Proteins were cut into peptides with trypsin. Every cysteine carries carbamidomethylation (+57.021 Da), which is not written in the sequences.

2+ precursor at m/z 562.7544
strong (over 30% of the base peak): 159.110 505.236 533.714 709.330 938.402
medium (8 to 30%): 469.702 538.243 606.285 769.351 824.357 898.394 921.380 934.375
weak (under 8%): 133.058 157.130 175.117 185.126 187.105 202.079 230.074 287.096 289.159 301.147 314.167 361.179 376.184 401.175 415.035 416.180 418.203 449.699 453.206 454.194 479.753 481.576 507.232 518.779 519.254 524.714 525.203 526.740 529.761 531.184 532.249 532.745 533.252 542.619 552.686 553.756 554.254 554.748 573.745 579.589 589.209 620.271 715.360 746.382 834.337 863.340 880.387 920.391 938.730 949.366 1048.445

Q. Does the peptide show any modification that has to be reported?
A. None to report.

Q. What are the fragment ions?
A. y1 +R at 175.117, y3 +GE at 361.179, y4 +G at 418.203, y5 +S at 505.236, y7 +GF at 709.330, y8 +D at 824.357, y9 +N at 938.402, y9++ at 469.702, b2 +SV at 187.105, b3 +N at 301.147, b4 +D at 416.180, b6 +GF at 620.271, y4-NH3 at 401.175, y9-H2O at 920.391, y9-NH3 at 921.380, a2 at 159.110, prec-H2O++ at 553.756

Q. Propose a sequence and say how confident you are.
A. SVNDGFSGGER - 99%

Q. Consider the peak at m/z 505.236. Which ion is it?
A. The signal at m/z 505.236 corresponds to y5, namely the last 5 residues (SGGER), charge 1+.

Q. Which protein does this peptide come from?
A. FeS assembly ATPase SufC (CPM_0640, A0A1N5TSS3), residues 140 to 150.